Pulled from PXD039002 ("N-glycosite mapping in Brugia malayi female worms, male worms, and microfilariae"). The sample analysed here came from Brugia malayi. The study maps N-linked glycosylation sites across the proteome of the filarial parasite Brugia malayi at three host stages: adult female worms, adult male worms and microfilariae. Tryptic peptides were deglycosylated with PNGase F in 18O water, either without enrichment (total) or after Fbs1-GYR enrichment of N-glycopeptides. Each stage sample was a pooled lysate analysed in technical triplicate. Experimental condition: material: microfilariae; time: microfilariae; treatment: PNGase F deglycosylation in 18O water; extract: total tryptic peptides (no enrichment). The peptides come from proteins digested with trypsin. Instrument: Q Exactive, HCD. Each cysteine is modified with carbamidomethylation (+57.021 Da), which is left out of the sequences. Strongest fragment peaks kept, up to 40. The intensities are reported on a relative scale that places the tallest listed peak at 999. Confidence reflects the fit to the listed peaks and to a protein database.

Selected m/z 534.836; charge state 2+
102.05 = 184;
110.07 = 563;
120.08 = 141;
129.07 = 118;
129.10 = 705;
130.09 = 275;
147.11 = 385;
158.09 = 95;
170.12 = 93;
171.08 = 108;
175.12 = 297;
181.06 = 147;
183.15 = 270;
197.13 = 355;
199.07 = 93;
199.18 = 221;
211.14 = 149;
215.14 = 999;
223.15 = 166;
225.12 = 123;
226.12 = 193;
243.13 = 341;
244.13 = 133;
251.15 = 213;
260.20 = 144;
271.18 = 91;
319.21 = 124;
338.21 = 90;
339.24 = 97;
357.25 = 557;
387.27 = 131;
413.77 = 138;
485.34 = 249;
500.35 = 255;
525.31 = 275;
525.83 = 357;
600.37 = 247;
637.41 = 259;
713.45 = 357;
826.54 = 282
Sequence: ELLLDKPLK (99%)
Modifications: none
Elemental formula: C50H89N11O14
Share of listed intensity explained: 61%
Cleavages seen: 7 of 8
Order taken from the database: E1-L2
Peaks accounted for: a1 102.05, y1-H2O 129.10, y1-NH3 130.09, y1 147.11, internal PL-CO 183.15, internal PL 211.14, a2 215.14, b2-H2O 225.12, b2 243.13, internal DK 244.13, y2 260.20, b3-H2O 338.21, y3-H2O 339.24, y3 357.25, y7++ 413.77, y4 485.34, precursor-H2O++ 525.83, y5 600.37, y6 713.45, y7 826.54